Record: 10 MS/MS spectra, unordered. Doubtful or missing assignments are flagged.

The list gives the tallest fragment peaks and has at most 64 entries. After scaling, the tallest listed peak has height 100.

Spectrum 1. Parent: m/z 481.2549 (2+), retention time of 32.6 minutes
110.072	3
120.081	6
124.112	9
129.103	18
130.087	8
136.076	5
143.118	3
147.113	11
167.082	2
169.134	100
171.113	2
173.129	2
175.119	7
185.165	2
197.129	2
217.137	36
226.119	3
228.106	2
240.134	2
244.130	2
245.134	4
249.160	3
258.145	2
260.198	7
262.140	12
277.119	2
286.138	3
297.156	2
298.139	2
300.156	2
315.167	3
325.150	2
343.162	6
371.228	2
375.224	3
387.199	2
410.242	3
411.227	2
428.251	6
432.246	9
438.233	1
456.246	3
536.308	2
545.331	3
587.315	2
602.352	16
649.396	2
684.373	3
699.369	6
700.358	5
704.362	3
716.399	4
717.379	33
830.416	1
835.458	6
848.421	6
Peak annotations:
m/z 147.113: y_1 +K
m/z 262.140: y_2 +D
m/z 375.224: y_3 +I
m/z 432.246: y_4 +G
m/z 545.331: y_5 +L
m/z 602.352: y_6 +G
m/z 717.379: y_7 +N[Deamidated]
m/z 848.421: y_8 +M
m/z 245.134: b_2 +LM
m/z 129.103: y_1-18
m/z 130.087: y_1-17
m/z 244.130: y_2-18
m/z 699.369: y_7-18
m/z 830.416: y_8-18
m/z 217.137: a_2
m/z 286.138: internal N[Deamidated]GL
m/z 343.162: internal N[Deamidated]GLG
Peptide call: LMN[Deamidated]GLGIDK 99%
Modified residues: deamidation on N3; Calculated monoisotopic mass: 960.4950 Da; Backbone bonds with an ion: 8 of 8; Organism: Homo sapiens; Residues the ladder does not order: none

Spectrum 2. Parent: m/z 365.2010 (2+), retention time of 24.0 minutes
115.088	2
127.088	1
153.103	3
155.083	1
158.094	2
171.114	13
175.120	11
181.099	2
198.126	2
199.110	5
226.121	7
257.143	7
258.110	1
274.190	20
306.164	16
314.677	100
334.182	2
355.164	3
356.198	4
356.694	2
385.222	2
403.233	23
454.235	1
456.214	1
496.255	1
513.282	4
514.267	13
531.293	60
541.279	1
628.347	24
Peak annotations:
m/z 175.120: y_1 +R
m/z 274.190: y_2 +V
m/z 403.233: y_3 +E
m/z 531.293: y_4 +Q
m/z 628.347: y_5 +P
m/z 314.677: y_5^2
m/z 199.110: b_2 +TP
m/z 456.214: b_4 +QE
m/z 158.094: y_1-17
m/z 385.222: y_3-18
m/z 513.282: y_4-18
m/z 514.267: y_4-17
m/z 257.143: y_4-18^2
m/z 306.164: y_5-17^2
m/z 181.099: b_2-18
m/z 171.114: a_2
m/z 356.198: parent-18^2
m/z 198.126: internal PQ-28
m/z 226.121: internal PQ
m/z 258.110: internal QE
m/z 355.164: internal PQE
m/z 454.235: internal PQEV
Peptide call: TPQEVR 99%
Modified residues: none; Calculated monoisotopic mass: 728.3817 Da; Backbone bonds with an ion: 5 of 5; Organism: Homo sapiens; Residues the ladder does not order: none

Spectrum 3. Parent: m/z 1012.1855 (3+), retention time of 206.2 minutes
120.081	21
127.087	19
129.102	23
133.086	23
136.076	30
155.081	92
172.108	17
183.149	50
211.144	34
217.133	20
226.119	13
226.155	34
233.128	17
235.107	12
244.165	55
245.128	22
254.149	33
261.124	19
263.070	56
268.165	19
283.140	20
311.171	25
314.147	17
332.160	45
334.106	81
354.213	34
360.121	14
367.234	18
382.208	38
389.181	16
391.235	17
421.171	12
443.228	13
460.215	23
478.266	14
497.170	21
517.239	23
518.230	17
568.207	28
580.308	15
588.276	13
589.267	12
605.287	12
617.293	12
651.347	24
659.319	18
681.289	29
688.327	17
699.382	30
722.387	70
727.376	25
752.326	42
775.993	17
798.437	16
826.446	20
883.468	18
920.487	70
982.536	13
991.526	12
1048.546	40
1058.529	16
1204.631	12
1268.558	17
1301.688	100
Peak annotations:
m/z 244.165: y_2 +PK
m/z 391.235: y_3 +F
m/z 478.266: y_4 +S
m/z 722.387: y_6 +PF
m/z 920.487: y_8 +PT
m/z 991.526: y_9 +A
m/z 1048.546: y_10 +G
m/z 1204.631: y_12 +GV
m/z 1301.688: y_13 +P
m/z 651.347: y_13^2
m/z 263.070: b_2 +M[Oxidation]D
m/z 334.106: b_3 +A
m/z 497.170: b_4 +Y
m/z 568.207: b_5 +A
m/z 681.289: b_6 +L
m/z 752.326: b_7 +A
m/z 1268.558: b_13
m/z 129.102: y_1-18
m/z 226.155: y_2-18
m/z 617.293: b_6-64
m/z 688.327: b_7-64
m/z 127.087: internal GP-28
m/z 155.081: internal GP
m/z 183.149: internal PL-28
m/z 211.144: internal PL
m/z 217.133: internal PF-28
m/z 226.119: internal AGP
m/z 233.128: internal PY-28
m/z 235.107: internal AY
m/z 245.128: internal PF
m/z 254.149: internal GVP
m/z 261.124: internal PY
m/z 268.165: internal GPL
m/z 283.140: internal GAGP
m/z 311.171: internal GVPG
m/z 332.160: internal APY
m/z 367.234: internal GPLV
m/z 382.208: internal PGVGA
m/z 389.181: internal PYAG
m/z 421.171: internal DAYA
m/z 443.228: internal PTPF
m/z 460.215: internal PYAGA
m/z 517.239: internal PYAGAG
m/z 120.081: immonium F
m/z 136.076: immonium Y
Peptide call: M[Oxidation]DAYALAPYAGAGPLVGVPGVGAPTPFSFPK 99%
Modified residues: oxidation on M1; Calculated monoisotopic mass: 3033.5310 Da; Backbone bonds with an ion: 16 of 30; Organism: Homo sapiens; Residues the ladder does not order: M1-D2, P8-G13, P14-V18, G20-V21, P24-T25, P26-F27, P30-K31

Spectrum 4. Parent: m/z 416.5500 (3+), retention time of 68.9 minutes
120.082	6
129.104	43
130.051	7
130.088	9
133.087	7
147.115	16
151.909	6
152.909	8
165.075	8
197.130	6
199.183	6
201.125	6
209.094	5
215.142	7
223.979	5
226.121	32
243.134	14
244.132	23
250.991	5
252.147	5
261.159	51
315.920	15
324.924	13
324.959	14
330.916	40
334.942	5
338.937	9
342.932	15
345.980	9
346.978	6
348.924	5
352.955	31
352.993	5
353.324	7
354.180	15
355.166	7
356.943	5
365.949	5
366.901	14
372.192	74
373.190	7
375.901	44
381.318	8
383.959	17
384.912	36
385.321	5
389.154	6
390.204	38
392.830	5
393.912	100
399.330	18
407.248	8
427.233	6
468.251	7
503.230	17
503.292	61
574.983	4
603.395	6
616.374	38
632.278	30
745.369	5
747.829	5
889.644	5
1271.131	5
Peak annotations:
m/z 147.115: y_1 +K
m/z 261.159: y_2 +N
m/z 390.204: y_3 +E
m/z 503.292: y_4 +L
m/z 252.147: y_4^2
m/z 616.374: y_5 +L
m/z 244.132: b_2 +DK
m/z 372.192: b_3 +Q
m/z 503.230: b_4 +M
m/z 632.278: b_5 +E
m/z 745.369: b_6 +L
m/z 129.104: y_1-18
m/z 130.088: y_1-17
m/z 226.121: b_2-18
m/z 354.180: b_3-18
m/z 355.166: b_3-17
m/z 389.154: internal QME
Peptide call: DKQMELLENK 99%
Modified residues: none; Calculated monoisotopic mass: 1246.6227 Da; Backbone bonds with an ion: 8 of 9; Organism: Homo sapiens; Residues the ladder does not order: D1-K2

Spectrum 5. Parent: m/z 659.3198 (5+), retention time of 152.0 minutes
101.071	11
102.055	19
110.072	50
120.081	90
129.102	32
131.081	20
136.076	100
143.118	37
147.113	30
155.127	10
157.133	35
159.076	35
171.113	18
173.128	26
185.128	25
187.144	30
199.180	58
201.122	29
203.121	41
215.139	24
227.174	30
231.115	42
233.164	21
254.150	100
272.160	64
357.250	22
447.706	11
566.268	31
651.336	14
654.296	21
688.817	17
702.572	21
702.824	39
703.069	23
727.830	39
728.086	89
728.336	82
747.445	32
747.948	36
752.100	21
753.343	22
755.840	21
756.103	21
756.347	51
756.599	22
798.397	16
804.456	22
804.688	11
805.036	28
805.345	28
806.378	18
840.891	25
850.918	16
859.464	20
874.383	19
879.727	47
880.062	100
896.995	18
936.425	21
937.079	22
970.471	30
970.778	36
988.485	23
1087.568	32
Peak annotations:
m/z 147.113: y_1 +K
m/z 447.706: y_7^2
m/z 755.840: y_12^2
m/z 840.891: y_14^2 +GL
m/z 159.076: b_2 +AS
m/z 272.160: b_3 +L
m/z 129.102: y_1-18
m/z 254.150: b_3-18
m/z 131.081: a_2
m/z 101.071: immonium Q
m/z 110.072: immonium H
m/z 120.081: immonium F
m/z 136.076: immonium Y
m/z 756.347: y_12^2+i
Peptide call: ASLLTGLPQHQNGMYGLHQDVHHFNSFDK selected as M+1 25%; else ASLLTGLPQHQN[Deamidated]GMYGLHQDVHHFNSFDK 25%; else other 50%

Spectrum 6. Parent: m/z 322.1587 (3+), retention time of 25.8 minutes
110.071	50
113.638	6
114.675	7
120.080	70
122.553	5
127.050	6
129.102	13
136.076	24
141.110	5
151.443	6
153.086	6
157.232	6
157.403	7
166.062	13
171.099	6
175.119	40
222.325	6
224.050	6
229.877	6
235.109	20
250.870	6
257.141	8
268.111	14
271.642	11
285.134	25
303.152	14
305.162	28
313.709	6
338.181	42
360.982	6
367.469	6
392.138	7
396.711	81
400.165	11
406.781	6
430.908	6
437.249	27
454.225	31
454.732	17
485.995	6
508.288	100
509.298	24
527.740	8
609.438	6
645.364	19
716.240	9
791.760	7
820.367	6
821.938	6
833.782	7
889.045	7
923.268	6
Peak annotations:
m/z 175.119: y_1 +R
m/z 338.181: y_2 +Y
m/z 437.249: y_3 +V
m/z 508.288: y_4 +A
m/z 396.711: y_6^2 +FH
m/z 454.225: y_7^2 +N[Deamidated]
m/z 303.152: y_7^3
m/z 257.141: internal FH-28
m/z 285.134: internal FH
m/z 110.071: immonium H
m/z 120.080: immonium F
m/z 136.076: immonium Y
Peptide call: GN[Deamidated]FHAVYR 99%
Modified residues: deamidation on N2; Calculated monoisotopic mass: 963.4563 Da; Backbone bonds with an ion: 6 of 7; Organism: Homo sapiens; Residues the ladder does not order: F3-H4

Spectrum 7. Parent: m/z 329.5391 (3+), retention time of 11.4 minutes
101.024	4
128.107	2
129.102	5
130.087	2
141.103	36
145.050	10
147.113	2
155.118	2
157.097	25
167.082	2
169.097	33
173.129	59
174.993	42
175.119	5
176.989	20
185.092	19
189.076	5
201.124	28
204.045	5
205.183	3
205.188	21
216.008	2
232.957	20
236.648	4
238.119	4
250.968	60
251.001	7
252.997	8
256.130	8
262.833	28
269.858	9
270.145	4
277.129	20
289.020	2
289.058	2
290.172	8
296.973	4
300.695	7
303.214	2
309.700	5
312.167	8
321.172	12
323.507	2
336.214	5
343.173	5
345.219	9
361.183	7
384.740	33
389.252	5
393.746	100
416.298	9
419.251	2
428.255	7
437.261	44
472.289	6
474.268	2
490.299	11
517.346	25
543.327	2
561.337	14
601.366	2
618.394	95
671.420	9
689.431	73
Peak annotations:
m/z 147.113: y_1 +K
m/z 303.214: y_2 +R
m/z 416.298: y_3 +L
m/z 517.346: y_4 +T
m/z 618.394: y_5 +T
m/z 309.700: y_5^2
m/z 689.431: y_6 +A
m/z 345.219: y_6^2
m/z 393.746: y_7^2 +P
m/z 262.833: y_7^3
m/z 437.261: y_8^2 +S
m/z 201.124: b_2 +IS
m/z 129.102: y_1-18
m/z 130.087: y_1-17
m/z 601.366: y_5-17
m/z 300.695: y_5-18^2
m/z 671.420: y_6-18
m/z 336.214: y_6-18^2
m/z 384.740: y_7-18^2
m/z 428.255: y_8-18^2
m/z 173.129: a_2
m/z 141.103: internal PA-28
m/z 157.097: internal SP-28
m/z 167.082: internal SP-18
m/z 169.097: internal PA
m/z 185.092: internal SP
m/z 238.119: internal SPA-18
m/z 256.130: internal SPA
m/z 270.145: internal PAT
m/z 472.289: internal TTLR
Peptide call: ISPATTLRK 99%
Modified residues: none; Calculated monoisotopic mass: 985.5920 Da; Backbone bonds with an ion: 8 of 8; Organism: Homo sapiens; Residues the ladder does not order: none

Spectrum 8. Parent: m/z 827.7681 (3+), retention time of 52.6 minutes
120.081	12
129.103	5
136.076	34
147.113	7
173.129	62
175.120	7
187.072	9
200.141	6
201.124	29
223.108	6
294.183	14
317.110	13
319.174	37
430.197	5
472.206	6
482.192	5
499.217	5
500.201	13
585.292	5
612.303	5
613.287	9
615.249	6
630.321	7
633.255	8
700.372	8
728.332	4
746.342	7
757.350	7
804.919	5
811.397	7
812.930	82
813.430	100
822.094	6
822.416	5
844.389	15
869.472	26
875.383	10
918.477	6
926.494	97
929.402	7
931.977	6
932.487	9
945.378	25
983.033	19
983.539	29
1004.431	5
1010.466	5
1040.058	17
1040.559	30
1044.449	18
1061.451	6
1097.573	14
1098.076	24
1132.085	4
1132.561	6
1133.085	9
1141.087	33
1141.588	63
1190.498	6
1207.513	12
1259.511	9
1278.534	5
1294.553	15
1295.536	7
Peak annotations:
m/z 175.120: y_1 +R
m/z 319.174: y_3 +GS
m/z 811.397: y_7
m/z 700.372: y_12^2
m/z 812.930: y_14^2 +PQ
m/z 869.472: y_15^2 +L
m/z 926.494: y_16^2 +N
m/z 983.033: y_17^2 +I
m/z 1040.058: y_18^2 +N
m/z 1097.573: y_19^2 +D
m/z 1141.087: y_20^2 +S
m/z 201.124: b_2 +SL
m/z 1132.085: y_20-18^2
m/z 499.217: b_5-18
m/z 500.201: b_5-17
m/z 612.303: b_6-18
m/z 613.287: b_6-17
m/z 173.129: a_2
m/z 822.094: parent-17^3
m/z 317.110: internal SDN
m/z 430.197: internal LSDN
m/z 136.076: immonium Y
m/z 813.430: y_14^2+i
m/z 983.539: y_17^2+i
m/z 1040.559: y_18^2+i
m/z 1098.076: y_19^2+i
m/z 1141.588: y_20^2+i
Peptide call: SLSDNINLPQGVRYIYTIDGSR 99%
Modified residues: none; Calculated monoisotopic mass: 2480.2660 Da; Backbone bonds with an ion: 11 of 21; Organism: Homo sapiens; Residues the ladder does not order: S1-L2, P9-Q10, G11-I15, Y16-D19, G20-S21

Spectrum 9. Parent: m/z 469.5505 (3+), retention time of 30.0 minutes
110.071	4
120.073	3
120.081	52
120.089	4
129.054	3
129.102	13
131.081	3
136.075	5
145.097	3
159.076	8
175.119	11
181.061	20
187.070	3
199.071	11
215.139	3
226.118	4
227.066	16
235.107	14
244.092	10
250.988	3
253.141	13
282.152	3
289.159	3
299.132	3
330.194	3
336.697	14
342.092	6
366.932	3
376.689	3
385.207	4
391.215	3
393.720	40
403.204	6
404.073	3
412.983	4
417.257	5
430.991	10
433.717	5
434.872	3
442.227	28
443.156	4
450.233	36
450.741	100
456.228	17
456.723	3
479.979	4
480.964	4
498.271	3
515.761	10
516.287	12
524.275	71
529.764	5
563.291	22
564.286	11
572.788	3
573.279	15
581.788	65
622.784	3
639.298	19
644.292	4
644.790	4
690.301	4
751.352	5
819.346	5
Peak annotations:
m/z 175.119: y_1 +R
m/z 289.159: y_2 +N
m/z 403.204: y_3 +N
m/z 516.287: y_4 +L
m/z 336.697: y_5^2 +R
m/z 393.720: y_6^2 +N
m/z 450.741: y_7^2 +N
m/z 524.275: y_8^2 +F
m/z 581.788: y_9^2 +D
m/z 639.298: y_10^2 +D
m/z 385.207: y_6-17^2
m/z 442.227: y_7-17^2
m/z 515.761: y_8-17^2
m/z 572.788: y_9-18^2
m/z 573.279: y_9-17^2
m/z 227.066: b_2-18
m/z 342.092: b_3-18
m/z 120.081: immonium F
Peptide call: EDDFNNRLNNR 99%
Modified residues: none; Calculated monoisotopic mass: 1405.6335 Da; Backbone bonds with an ion: 10 of 10; Organism: Homo sapiens; Residues the ladder does not order: none

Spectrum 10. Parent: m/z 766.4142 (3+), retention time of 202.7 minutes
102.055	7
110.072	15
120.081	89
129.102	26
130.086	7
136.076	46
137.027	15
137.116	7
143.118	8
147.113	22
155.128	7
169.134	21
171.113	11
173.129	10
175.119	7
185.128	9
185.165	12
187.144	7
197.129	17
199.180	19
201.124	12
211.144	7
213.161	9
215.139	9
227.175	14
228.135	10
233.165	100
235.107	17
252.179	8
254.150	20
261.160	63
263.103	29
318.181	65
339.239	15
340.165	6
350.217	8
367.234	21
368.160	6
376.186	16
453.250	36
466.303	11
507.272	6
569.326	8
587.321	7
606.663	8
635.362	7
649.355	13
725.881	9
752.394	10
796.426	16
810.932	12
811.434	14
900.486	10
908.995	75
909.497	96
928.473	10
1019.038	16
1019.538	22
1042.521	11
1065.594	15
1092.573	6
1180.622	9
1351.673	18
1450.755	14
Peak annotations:
m/z 147.113: y_1 +K
m/z 649.355: y_6
m/z 796.426: y_7 +F
m/z 909.497: y_8 +L
m/z 1065.594: y_10 +GV
m/z 1180.622: y_11 +N[Deamidated]
m/z 1351.673: y_13 +GN
m/z 1450.755: y_14 +V
m/z 725.881: y_14^2
m/z 810.932: y_16^2 +GI
m/z 908.995: y_18^2 +PV
m/z 1019.038: y_20^2 +GY
m/z 1092.573: y_21^2 +F
m/z 261.160: b_2 +IF
m/z 318.181: b_3 +G
m/z 129.102: y_1-18
m/z 130.086: y_1-17
m/z 900.486: y_18-17^2
m/z 233.165: a_2
m/z 143.118: internal GI-28
m/z 169.134: internal PV-28
m/z 171.113: internal GI
m/z 185.165: internal IV-28
m/z 197.129: internal PV
m/z 213.161: internal IV
m/z 235.107: internal FS
m/z 254.150: internal PVG
m/z 367.234: internal PVGI
m/z 368.160: internal FGY
m/z 466.303: internal PVGIV
m/z 102.055: immonium E
m/z 120.081: immonium F
m/z 136.076: immonium Y
m/z 811.434: y_16^2+i
m/z 1019.538: y_20^2+i
Peptide call: IFGYPVGIVGNN[Deamidated]GVLFSESAKK 98%
Modified residues: deamidation on N12; Calculated monoisotopic mass: 2296.2103 Da; Backbone bonds with an ion: 13 of 21; Organism: Homo sapiens; Residues the ladder does not order: P5-V6, G7-I8, G10-N11, G13-V14, S17-K21

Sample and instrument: The sample derives from Homo sapiens. Proteolytic enzyme: trypsin. Method used for fragmentation: HCD.